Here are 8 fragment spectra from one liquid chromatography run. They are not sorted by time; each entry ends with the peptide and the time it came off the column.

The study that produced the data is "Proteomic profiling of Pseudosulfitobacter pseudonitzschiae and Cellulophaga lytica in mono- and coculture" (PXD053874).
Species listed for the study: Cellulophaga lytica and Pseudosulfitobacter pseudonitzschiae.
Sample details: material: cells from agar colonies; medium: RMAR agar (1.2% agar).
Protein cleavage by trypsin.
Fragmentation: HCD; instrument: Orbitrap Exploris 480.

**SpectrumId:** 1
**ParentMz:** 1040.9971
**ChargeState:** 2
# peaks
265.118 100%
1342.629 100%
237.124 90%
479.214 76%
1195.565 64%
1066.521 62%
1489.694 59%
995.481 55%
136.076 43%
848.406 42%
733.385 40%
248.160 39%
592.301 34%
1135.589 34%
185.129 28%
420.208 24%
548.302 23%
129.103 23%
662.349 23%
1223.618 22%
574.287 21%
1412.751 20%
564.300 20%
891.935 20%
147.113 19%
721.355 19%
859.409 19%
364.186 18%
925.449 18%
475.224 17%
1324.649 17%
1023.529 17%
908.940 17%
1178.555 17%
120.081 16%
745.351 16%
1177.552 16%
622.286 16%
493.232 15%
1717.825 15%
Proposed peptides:
1. TYVDLFFEAFDANKGDTK | 99%
Assignments: y1 (147.113), y2 (248.160), y4 (420.208), y5 (548.302), y6 (662.349), y7 (733.385), y8 (848.406), y9 (995.481), y10 (1066.521), y11 (1195.565), y12 (1342.629), y13 (1489.694), y13++ (745.351), y15 (1717.825), y15++ (859.409), y16++ (908.940), b2 (265.118), b3 (364.186), b4 (479.214), b5 (592.301), y1-H2O (129.103), y11-H2O (1177.552), b5-H2O (574.287), b6-H2O (721.355), a2 (237.124), a5 (564.300), imm F (120.081), imm Y (136.076), y11-H2O 13C (1178.555)
Retention time: 47.9 min

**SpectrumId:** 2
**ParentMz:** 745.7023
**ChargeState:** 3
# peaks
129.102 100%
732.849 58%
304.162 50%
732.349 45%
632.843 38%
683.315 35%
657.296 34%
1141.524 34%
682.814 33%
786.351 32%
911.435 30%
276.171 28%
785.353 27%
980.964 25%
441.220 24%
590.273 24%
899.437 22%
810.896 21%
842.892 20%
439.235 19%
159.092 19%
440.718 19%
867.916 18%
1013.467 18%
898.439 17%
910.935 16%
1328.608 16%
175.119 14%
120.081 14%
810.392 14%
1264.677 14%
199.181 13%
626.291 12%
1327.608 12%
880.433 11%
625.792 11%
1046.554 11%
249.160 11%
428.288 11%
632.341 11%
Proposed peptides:
1. FKYIINEWGADLQSEHER | 99%
Assignments: y1 (175.119), y2 (304.162), y3 (441.220), y5 (657.296), y6 (785.353), y7 (898.439), y8 (1013.467), y10 (1141.524), y11 (1327.608), b2 (276.171), b3 (439.235), y7-H2O (880.433), y7-H2O++ (440.718), imm F (120.081), imm W (159.092), y11 13C (1328.608)
Retention time: 31.1 min

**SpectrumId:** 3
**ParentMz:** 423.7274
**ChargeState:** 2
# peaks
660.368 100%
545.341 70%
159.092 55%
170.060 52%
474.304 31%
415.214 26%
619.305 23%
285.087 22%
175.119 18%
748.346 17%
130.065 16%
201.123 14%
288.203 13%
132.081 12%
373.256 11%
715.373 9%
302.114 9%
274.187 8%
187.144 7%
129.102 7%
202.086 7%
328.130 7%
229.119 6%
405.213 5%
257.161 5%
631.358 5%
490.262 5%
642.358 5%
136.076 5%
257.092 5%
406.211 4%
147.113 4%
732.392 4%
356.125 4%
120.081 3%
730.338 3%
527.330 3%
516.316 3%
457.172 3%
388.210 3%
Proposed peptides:
1. WDATVVR | 99%
Assignments: y1 (175.119), y2 (274.187), y3 (373.256), y4 (474.304), y5 (545.341), y6 (660.368), b2 (302.114), y2-NH3 (257.161), y5-H2O (527.330), y6-H2O (642.358), precursor-NH3++ (415.214), int TV (201.123), imm W (159.092)
Retention time: 20.9 min

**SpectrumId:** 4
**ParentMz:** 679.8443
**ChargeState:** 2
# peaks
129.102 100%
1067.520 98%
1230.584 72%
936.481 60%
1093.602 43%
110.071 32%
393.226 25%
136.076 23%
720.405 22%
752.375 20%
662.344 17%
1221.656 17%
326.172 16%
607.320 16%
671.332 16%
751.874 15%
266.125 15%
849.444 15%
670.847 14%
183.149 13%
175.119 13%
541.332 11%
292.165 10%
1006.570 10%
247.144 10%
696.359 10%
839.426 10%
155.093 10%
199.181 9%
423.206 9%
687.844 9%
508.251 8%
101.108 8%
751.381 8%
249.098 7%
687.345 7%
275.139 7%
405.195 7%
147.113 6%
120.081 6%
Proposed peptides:
1. KYMSELVDFAR | 99%
Assignments: y1 (175.119), y3 (393.226), y4 (508.251), y5 (607.320), y6 (720.405), y7 (849.444), y8 (936.481), y9 (1067.520), y10 (1230.584), b2 (292.165), b3 (423.206), b2-NH3 (275.139), b3-H2O (405.195), a1 (101.108), precursor-NH3++ (671.332), imm F (120.081), imm Y (136.076)
Retention time: 29.7 min

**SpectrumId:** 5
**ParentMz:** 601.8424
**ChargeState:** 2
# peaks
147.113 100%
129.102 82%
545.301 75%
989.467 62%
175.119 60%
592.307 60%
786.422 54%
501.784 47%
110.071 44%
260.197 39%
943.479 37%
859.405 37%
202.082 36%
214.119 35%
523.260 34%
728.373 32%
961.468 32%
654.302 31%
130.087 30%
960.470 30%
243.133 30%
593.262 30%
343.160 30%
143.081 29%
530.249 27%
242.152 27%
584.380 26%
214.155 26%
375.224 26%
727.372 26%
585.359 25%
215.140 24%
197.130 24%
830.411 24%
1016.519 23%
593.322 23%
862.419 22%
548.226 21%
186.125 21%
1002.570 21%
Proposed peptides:
1. LSSNGKDQIIK | 99%
Assignments: y1 (147.113), y2 (260.197), y9 (1002.570), y9++ (501.784), y10++ (545.301), b8 (830.411), b9 (943.479), y1-H2O (129.102), y1-NH3 (130.087), b7-NH3++ (343.160), precursor-NH3++ (593.322)
Retention time: 11.2 min

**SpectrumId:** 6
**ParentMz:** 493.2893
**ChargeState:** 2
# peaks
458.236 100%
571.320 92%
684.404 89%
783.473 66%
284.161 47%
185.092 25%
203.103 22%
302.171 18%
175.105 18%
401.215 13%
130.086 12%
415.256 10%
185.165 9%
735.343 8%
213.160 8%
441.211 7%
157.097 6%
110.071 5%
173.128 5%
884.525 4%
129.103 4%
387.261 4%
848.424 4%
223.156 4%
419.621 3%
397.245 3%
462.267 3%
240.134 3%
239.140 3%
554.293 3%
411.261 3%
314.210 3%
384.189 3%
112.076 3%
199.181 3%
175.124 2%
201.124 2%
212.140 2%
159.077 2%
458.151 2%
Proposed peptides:
1. TTVLLGPER | 99%
Assignments: y3 (401.215), y4 (458.236), y5 (571.320), y6 (684.404), y7 (783.473), y8 (884.525), b2 (203.103), b3 (302.171), b4 (415.256), y3-NH3 (384.189), y4-NH3 (441.211), y5-NH3 (554.293), b2-H2O (185.092), b3-H2O (284.161), b4-H2O (397.245), a2 (175.105), a4 (387.261), int TV-CO (173.128), int VL-CO (185.165), int TV (201.124), int VL (213.160), int TVL (314.210)
Retention time: 22.3 min

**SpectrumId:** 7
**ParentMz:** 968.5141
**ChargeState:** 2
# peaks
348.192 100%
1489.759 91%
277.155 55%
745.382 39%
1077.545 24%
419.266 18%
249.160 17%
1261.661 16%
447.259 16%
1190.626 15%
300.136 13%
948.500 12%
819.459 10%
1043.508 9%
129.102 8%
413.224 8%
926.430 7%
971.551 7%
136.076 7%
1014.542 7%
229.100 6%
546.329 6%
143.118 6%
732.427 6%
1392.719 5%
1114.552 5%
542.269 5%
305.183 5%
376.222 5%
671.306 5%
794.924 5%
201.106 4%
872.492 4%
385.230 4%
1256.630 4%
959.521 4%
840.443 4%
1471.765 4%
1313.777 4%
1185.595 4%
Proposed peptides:
1. LYAVPMAIEESSVVAAASK | 99%
Assignments: y3 (305.183), y4 (376.222), y6 (546.329), y8 (732.427), y9 (819.459), y10 (948.500), y11 (1077.545), y12 (1190.626), y13 (1261.661), y14 (1392.719), y15++ (745.382), y16++ (794.924), b2 (277.155), b3 (348.192), b4 (447.259), b14 (1489.759), y1-H2O (129.102), b14-H2O (1471.765), a2 (249.160), a4 (419.266), int PM-CO (201.106), int PM (229.100), int PMA (300.136), int PMAI (413.224), int PMAIE (542.269), int PMAIEE (671.306), imm Y (136.076)
Retention time: 39.5 min

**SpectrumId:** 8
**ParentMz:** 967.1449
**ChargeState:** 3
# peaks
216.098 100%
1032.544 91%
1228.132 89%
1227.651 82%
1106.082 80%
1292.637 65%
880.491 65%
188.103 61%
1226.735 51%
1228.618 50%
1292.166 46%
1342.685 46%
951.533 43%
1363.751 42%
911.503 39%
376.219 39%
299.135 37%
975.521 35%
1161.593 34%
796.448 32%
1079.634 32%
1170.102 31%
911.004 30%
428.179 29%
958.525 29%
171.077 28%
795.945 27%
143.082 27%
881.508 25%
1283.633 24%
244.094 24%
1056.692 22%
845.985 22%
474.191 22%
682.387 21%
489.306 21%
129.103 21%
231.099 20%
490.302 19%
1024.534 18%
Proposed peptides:
1. NTTEDQFNEMVNIHFKAPFFLTQK | 99%
Assignments: y3 (376.219), y4 (489.306), y7 (880.491), y8 (951.533), y9 (1079.634), y11 (1363.751), y11++ (682.387), y13++ (795.945), y15++ (911.004), y16++ (975.521), y17++ (1032.544), y18++ (1106.082), y19++ (1170.102), y22++ (1342.685), b2 (216.098), y1-H2O (129.103), y19-NH3++ (1161.593), y21-NH3++ (1283.633), b3-H2O (299.135), b4-H2O (428.179), a2 (188.103), int TE (231.099), int DQ (244.094), y13++ 13C (796.448), y15++ 13C (911.503)
Retention time: 42.3 min